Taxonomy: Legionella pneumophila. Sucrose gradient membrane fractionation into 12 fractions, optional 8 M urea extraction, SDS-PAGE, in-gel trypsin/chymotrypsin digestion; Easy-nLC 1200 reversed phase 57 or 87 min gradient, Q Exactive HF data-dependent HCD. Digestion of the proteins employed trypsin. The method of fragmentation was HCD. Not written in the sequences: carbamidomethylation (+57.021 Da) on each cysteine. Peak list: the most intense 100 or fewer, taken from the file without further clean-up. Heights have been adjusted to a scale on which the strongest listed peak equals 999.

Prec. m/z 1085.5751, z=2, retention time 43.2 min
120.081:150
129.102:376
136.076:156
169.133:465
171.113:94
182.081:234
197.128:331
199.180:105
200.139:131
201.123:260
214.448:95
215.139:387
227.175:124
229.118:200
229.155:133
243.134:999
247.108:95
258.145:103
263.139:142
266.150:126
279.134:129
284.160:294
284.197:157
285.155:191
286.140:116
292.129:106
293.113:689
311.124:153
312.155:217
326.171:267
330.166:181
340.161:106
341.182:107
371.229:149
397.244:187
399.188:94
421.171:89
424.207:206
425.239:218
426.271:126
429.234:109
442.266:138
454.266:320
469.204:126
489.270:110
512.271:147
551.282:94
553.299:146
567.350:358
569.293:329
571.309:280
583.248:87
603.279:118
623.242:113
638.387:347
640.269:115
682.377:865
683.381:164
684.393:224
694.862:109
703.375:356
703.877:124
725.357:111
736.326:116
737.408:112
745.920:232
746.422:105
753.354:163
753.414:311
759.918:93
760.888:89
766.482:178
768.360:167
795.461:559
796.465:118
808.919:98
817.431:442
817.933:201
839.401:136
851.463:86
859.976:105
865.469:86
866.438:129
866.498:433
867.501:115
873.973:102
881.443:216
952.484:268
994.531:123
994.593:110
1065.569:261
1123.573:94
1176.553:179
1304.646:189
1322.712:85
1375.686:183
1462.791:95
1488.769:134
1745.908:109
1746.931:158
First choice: IDPVSGLLAKPNQENGIIEY
Probability: 99%
Modified residues: none
Calculated monoisotopic mass: 2169.1317 Da
Precursor mass error: +1.8 ppm
Matched intensity: 50%
Bonds covered: 14 of 19
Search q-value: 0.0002
Measured neutral mass: 2169.136 Da
Peptide ends: one end was not made by the enzyme
Residues the ladder does not order: I1-D2, P11-E14, N15-G16
Labelled peaks:
| m/z | ion |
|---|---|
| 136.08 | immonium Y |
| 182.08 | y(1) |
| 201.12 | a(2) |
| 229.12 | b(2) |
| 258.15 | SGL internal |
| 266.15 | PVS-H2O internal |
| 284.16 | PVS internal |
| 284.20 | GLL internal |
| 285.16 | NGI internal |
| 293.11 | y(2)-H2O |
| 311.12 | y(2) |
| 312.16 | DPV internal |
| 326.17 | b(3) |
| 340.16 | PNQ internal |
| 341.18 | PVSG internal |
| 371.23 | SGLL internal |
| 397.24 | a(4) |
| 399.19 | DPVS internal |
| 424.21 | y(3) |
| 425.24 | b(4) |
| 454.27 | PVSGL internal |
| 469.20 | PNQE internal |
| 512.27 | b(5) |
| 551.28 | b(6)-H2O |
| 567.35 | PVSGLL internal |
| 569.29 | b(6) |
| 583.25 | PNQEN internal |
| 640.27 | PNQENG internal |
| 682.38 | b(7) |
| 683.38 | b(7) isotope |
| 795.46 | b(8) |
| 796.47 | b(8) isotope |
| 808.92 | b(16)-NH3++ |
| 817.43 | b(16)++ |
| 817.93 | b(16)++ isotope |
| 866.50 | b(9) |
| 867.50 | b(9) isotope |
| 873.97 | b(17)++ |
| 994.59 | b(10) |
| 1176.55 | y(10) |
| 1304.65 | y(11) |
| 1375.69 | y(12) |
| 1462.79 | b(14) |
| 1488.77 | y(13) |
| 1745.91 | y(16) |
| 1746.93 | b(17) |